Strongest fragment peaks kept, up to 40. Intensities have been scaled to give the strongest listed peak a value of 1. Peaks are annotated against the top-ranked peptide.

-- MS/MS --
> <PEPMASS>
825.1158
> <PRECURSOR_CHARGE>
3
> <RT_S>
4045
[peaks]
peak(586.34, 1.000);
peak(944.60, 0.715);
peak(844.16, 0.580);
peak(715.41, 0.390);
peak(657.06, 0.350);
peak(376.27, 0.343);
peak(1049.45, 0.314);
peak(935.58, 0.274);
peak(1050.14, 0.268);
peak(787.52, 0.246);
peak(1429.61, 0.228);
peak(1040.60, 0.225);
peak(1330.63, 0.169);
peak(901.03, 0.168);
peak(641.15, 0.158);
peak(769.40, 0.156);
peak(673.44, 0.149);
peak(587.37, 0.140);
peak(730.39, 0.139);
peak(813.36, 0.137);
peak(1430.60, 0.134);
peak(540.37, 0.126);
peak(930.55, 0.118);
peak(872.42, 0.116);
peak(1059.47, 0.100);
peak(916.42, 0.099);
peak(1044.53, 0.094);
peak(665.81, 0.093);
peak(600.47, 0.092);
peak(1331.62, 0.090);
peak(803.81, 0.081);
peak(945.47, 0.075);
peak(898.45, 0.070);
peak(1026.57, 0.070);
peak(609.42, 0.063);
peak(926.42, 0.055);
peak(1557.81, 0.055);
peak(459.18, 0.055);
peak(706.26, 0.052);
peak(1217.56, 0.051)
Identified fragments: [(376.27, "y_1+"), (586.34, "y_3+"), (673.44, "y_4+"), (730.39, "y_5+"), (787.52, "y_6+"), (916.42, "y_7+"), (459.18, "y_7++"), (1044.53, "y_8+"), (540.37, "b_2+"), (641.15, "b_3+"), (1059.47, "b_7+"), (1217.56, "b_9+"), (609.42, "b_9++"), (1330.63, "b_10+"), (665.81, "b_10++"), (1429.61, "b_11+"), (715.41, "b_11++"), (1557.81, "b_12+"), (844.16, "b_13++"), (872.42, "b_14++"), (901.03, "b_15++"), (944.60, "b_16++"), (769.40, "y_6-H2O+"), (898.45, "y_7-H2O+"), (1026.57, "y_8-H2O+"), (600.47, "b_9-H2O++"), (657.06, "b_10-H2O++"), (706.26, "b_11-H2O++"), (935.58, "b_16-H2O++"), (1040.60, "b_18-H2O++ or y_18-NH3++"), (1049.45, "b_18++ or y_18++"), (587.37, "y_3+ isotope"), (1331.62, "b_10+ isotope"), (1430.60, "b_11+ isotope")]
Suggested sequence: (tmt)-FYTPTGYGTLVQEGGSPIK(tmt) 99%
Monoisotopic mass: 2472.3306 Da
Precursor mass error: -2.0 ppm
Matched intensity: 91%
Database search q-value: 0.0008
Measured neutral mass: 2472.326 Da
Termini: one end was not made by the enzyme
Order taken from the database: F1-Y2, P4-Y7, G8-T9, P17-I18

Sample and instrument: In terms of species, the sample is from Homo sapiens. Recorded for this sample: material: nuclear lysate; extract: streptavidin enrichment of biotin-tagged chromatin proteins. Cleaved with trypsin. Instrument = LTQ Orbitrap; fragmentation = CID. Fragment tolerance: 0.5 m/z.